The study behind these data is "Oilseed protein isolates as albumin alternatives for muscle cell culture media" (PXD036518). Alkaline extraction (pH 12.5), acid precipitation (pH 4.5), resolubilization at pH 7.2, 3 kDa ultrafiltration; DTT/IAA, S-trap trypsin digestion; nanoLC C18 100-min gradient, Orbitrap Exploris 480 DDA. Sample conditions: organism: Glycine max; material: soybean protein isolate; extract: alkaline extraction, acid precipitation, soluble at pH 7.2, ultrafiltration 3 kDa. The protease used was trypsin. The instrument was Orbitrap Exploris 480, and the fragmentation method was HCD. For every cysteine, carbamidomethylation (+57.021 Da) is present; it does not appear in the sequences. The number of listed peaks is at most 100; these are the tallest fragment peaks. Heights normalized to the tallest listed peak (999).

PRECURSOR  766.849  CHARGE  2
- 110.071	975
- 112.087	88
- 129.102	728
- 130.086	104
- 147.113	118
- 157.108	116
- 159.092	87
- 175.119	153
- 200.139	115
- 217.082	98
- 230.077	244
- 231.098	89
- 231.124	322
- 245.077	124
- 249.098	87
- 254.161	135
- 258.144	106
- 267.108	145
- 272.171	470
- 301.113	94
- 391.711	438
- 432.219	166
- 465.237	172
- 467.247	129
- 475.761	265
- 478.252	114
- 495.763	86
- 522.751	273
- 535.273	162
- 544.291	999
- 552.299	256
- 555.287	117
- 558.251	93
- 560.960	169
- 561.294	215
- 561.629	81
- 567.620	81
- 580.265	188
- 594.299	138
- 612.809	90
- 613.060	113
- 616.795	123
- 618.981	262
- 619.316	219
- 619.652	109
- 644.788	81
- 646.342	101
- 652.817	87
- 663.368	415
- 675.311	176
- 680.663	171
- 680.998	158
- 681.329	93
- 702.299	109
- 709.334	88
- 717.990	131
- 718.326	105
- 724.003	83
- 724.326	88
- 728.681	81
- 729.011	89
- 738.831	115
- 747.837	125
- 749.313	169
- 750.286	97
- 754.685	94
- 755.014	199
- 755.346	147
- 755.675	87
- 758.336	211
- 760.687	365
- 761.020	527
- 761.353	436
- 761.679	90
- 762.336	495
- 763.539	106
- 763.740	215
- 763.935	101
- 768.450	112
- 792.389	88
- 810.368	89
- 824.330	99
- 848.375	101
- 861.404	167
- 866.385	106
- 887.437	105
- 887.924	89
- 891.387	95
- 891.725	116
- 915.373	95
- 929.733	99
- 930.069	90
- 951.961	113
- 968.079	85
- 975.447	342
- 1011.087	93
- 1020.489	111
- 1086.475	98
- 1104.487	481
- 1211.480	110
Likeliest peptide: DNAKENVSGADEGAR [99%]
Modifications: none | Matched intensity: 16% | Cleavages seen: 9 of 14 | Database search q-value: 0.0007 | Protein: Late embryogenesis abundant protein ECP63-like domain-containing protein (LOC100786618, I1L957) | Taxon: Glycine max | Stretches of unproven order: S8-D11, E12-A14
Assigned peaks:
- immonium R-NH3, 112.087
- y1-H2O, 157.108
- y1, 175.119
- b2, 230.077
- b3, 301.113
- y4, 432.219
- b5, 558.251
- y12 2+, 616.795
- y14 2+, 709.334
- precursor-NH3 2+, 758.336
- y8, 762.336
- y9, 861.404
- y10, 975.447
- y11-H2O, 1086.475
- y11, 1104.487